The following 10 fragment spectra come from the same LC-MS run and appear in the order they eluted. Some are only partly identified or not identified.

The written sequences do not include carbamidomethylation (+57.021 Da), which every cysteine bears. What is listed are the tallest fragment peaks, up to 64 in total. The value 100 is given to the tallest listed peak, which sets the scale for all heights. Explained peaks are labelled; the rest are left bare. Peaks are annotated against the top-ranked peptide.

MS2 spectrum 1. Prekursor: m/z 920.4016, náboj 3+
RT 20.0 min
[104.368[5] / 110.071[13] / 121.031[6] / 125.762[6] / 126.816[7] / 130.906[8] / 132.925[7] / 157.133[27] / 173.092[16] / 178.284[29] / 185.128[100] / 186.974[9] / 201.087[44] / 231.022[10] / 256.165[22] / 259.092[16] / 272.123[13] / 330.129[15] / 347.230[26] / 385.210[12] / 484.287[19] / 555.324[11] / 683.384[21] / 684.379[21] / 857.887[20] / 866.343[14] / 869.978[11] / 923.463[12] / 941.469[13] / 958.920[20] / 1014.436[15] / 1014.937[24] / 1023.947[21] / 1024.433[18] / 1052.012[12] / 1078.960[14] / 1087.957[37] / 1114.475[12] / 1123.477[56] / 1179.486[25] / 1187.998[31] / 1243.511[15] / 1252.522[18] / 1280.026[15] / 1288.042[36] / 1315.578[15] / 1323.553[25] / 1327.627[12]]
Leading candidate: unknown

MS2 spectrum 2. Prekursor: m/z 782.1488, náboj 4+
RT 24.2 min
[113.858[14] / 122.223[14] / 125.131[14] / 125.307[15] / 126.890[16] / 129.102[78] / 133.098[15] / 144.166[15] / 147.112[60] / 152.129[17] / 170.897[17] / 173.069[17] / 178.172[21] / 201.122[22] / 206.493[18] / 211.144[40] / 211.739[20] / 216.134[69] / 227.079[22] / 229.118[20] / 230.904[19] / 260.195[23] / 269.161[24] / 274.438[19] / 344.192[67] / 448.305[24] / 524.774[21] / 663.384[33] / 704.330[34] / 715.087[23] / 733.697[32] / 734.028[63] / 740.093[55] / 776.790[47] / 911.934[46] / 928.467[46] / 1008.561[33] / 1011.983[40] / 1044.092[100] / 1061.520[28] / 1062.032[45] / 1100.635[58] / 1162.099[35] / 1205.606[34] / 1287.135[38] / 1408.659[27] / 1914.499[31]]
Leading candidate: no peptide assigned

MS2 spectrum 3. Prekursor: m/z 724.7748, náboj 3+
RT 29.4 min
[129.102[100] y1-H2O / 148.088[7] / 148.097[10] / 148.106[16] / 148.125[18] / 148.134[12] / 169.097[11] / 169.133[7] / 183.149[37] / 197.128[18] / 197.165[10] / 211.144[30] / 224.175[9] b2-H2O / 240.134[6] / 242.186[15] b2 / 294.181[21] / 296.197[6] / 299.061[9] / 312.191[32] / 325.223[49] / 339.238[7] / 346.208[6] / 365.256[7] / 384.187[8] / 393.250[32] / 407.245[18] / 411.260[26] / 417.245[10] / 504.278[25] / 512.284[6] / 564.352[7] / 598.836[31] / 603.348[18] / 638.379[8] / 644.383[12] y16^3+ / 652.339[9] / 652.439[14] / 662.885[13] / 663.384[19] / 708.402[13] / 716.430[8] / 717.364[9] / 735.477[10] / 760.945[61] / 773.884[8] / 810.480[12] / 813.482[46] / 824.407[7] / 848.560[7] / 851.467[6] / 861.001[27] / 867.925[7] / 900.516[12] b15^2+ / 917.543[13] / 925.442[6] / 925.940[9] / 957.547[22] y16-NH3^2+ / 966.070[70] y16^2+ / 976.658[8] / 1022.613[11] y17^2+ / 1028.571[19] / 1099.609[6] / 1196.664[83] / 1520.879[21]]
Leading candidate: KLFKPCASQRLFLPLILK [tentative]

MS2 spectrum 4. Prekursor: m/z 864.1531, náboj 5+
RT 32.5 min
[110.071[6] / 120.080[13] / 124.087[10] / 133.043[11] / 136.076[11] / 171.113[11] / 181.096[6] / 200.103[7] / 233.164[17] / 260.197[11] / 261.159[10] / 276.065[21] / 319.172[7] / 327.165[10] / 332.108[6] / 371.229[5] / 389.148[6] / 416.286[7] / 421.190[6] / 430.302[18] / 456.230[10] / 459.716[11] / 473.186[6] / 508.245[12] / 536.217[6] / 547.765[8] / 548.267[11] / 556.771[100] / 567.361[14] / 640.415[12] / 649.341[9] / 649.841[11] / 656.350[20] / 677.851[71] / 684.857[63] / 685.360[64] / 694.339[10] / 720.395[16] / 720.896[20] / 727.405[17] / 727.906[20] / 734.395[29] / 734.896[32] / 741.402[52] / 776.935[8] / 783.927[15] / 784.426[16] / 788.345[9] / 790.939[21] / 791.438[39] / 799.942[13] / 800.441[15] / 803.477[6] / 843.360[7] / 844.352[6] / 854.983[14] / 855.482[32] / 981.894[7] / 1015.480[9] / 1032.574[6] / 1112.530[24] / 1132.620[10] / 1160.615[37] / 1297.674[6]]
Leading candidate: no peptide assigned

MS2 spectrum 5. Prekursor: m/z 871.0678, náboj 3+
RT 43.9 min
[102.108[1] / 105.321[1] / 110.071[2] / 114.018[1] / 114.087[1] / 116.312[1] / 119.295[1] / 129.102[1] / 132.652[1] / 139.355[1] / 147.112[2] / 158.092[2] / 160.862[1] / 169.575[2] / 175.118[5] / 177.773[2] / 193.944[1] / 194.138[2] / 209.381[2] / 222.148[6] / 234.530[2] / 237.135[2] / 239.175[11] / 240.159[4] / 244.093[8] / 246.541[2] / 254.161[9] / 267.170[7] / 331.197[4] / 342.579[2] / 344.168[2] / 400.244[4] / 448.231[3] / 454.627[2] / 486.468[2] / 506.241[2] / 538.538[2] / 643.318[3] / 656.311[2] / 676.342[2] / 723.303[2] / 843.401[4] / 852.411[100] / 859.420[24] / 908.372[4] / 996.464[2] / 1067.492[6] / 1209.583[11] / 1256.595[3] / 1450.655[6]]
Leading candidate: unassigned

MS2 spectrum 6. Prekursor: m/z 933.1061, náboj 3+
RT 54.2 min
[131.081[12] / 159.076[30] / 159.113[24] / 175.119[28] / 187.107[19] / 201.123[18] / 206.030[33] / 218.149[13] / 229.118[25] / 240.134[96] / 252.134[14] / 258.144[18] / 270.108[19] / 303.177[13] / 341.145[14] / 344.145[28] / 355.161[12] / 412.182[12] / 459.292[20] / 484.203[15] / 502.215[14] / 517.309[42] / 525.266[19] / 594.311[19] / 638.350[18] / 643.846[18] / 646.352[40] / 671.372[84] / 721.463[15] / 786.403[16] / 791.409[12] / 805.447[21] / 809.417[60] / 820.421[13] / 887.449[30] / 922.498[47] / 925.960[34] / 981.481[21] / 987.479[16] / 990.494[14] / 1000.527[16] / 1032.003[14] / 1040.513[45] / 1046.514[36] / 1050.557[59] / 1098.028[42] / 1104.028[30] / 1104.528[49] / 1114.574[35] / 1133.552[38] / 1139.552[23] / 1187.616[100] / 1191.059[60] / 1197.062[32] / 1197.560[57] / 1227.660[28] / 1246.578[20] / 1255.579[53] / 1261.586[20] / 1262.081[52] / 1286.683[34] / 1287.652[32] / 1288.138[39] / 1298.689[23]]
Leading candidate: no peptide assigned

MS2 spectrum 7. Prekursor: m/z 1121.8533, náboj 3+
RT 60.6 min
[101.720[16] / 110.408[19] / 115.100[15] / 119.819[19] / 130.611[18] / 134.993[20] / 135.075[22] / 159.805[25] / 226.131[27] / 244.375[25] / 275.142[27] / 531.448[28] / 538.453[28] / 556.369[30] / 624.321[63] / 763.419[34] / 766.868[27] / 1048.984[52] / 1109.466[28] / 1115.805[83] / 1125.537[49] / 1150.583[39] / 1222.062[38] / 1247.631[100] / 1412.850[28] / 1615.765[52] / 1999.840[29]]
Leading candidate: unidentified

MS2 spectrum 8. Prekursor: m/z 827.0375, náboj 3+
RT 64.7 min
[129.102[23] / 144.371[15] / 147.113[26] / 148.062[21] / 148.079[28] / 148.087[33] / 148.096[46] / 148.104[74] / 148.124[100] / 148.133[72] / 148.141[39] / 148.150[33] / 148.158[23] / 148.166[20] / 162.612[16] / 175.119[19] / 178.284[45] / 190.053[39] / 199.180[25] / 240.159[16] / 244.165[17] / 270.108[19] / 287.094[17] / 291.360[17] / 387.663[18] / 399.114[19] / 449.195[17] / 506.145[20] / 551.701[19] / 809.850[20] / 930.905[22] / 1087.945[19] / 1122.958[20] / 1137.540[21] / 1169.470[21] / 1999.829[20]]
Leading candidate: unassigned

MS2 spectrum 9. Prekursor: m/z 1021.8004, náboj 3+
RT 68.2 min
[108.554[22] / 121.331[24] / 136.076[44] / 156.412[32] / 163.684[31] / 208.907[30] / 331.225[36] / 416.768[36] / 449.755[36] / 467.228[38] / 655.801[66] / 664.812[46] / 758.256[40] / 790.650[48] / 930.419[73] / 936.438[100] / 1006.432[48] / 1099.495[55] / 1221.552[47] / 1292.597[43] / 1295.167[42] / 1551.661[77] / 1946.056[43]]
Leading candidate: no confident match

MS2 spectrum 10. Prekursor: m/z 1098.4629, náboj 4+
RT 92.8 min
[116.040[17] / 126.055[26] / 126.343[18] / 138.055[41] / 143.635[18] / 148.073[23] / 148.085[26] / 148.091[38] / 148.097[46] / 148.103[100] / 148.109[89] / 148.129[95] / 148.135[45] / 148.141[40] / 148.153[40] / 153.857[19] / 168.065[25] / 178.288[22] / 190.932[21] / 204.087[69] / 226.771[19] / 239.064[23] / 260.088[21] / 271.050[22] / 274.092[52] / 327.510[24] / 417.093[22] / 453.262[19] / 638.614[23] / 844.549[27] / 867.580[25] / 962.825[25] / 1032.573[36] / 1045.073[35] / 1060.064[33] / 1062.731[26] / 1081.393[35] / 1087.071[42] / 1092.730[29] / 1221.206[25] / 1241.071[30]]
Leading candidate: none found

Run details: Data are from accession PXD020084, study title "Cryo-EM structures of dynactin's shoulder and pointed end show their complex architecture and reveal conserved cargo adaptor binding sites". Taxonomy: Homo sapiens. Structural study of the dynactin complex combining cryo-EM with crosslinking mass spectrometry to build models of the shoulder and pointed end. Purified dynactin was crosslinked with BS3, digested, and crosslinked peptides were enriched by strong cation exchange and size exclusion chromatography fractionation before LC-MS/MS; crosslinks support subunit assignment. The sample: run type: fraction series; material: purified dynactin complex from brain; treatment: BS3 crosslinking; dose: 1.5 mM BS3; time: 2 hours crosslinking at 4 °C; extract: peptide size exclusion crosslink enrichment; fraction: SEC fraction 10. The peptides come from proteins digested with trypsin. Source instrument: Orbitrap Fusion Lumos.